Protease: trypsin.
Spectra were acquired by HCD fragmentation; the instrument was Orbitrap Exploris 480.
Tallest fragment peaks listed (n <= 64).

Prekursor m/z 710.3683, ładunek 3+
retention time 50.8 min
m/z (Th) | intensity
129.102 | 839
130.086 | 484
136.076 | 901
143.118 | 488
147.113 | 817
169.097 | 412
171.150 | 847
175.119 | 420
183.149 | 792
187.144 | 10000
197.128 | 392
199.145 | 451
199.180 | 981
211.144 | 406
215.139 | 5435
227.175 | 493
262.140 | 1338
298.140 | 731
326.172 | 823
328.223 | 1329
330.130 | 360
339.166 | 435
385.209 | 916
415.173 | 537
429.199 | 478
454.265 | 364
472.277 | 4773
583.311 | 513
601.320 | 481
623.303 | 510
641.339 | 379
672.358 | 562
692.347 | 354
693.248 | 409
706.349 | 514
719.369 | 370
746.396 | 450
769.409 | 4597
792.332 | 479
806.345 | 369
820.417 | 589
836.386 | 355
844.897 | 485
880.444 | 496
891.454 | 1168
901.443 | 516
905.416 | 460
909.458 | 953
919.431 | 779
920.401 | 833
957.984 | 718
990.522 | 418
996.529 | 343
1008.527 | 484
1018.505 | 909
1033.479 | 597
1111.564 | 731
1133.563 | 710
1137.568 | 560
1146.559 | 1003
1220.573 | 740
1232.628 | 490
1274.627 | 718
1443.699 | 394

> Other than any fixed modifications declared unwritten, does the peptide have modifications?
None to report.

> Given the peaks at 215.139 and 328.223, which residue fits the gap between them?
Between the peaks lies a gap of 113.084, matching leucine or isoleucine (L/I), for which the residue mass is 113.084.

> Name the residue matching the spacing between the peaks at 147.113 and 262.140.
The spacing of 115.027 matches aspartate (D), whose residue mass is 115.027.

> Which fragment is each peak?
129.102: y1-H2O+
130.086: y1-NH3+
136.076: immonium Y
147.113: y1+
169.097: int(PA)
183.149: int(PL-CO)
187.144: a2+
197.128: b2-H2O+
199.180: int(LL-CO)
211.144: int(PL)
215.139: b2+
227.175: int(LL)
262.140: y2+
298.140: int(PAE)
326.172: int(PLD)
328.223: b3+
385.209: y7++
415.173: int(YNH)
454.265: y4-H2O+
472.277: y4+
583.311: y5-H2O+
601.320: y5+
623.303: int(PAEPLD)
672.358: y6+
706.349: y12++
769.409: y7+
820.417: b14-H2O++
836.386: y14-NH3++
844.897: y14++
880.444: y8-NH3+
901.443: y15++
957.984: y16++
996.529: y9+
1111.564: y10+
1133.563: b9+
1232.628: b10+
1274.627: y11+

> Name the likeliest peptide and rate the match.
  TLLIYNHYDVQPAEPLDK: 0.99
Probably co-isolated: EINASMGYQEVYTSHVFR (3+), giving y1+ 175.119, y6+ 746.396, y7+ 909.458, y8+ 1008.527, y9+ 1137.568